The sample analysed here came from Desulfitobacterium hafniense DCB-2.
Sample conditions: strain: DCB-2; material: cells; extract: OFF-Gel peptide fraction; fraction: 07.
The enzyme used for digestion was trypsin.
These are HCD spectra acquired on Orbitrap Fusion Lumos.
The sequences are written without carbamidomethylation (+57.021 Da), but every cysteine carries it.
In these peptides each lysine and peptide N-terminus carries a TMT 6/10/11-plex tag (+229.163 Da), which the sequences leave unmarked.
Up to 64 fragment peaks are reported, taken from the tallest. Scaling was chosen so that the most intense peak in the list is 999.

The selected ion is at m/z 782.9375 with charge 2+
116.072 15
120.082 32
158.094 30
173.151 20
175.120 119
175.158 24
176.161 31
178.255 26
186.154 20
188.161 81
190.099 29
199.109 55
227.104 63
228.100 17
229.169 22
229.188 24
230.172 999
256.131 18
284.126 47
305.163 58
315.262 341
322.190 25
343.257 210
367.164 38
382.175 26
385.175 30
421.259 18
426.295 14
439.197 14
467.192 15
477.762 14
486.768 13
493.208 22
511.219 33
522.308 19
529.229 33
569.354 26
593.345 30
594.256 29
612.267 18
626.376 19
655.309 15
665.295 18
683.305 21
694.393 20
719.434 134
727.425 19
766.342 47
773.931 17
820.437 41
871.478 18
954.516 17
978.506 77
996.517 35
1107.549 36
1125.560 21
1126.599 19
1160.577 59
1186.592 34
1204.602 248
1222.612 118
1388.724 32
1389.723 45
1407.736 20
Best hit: unidentified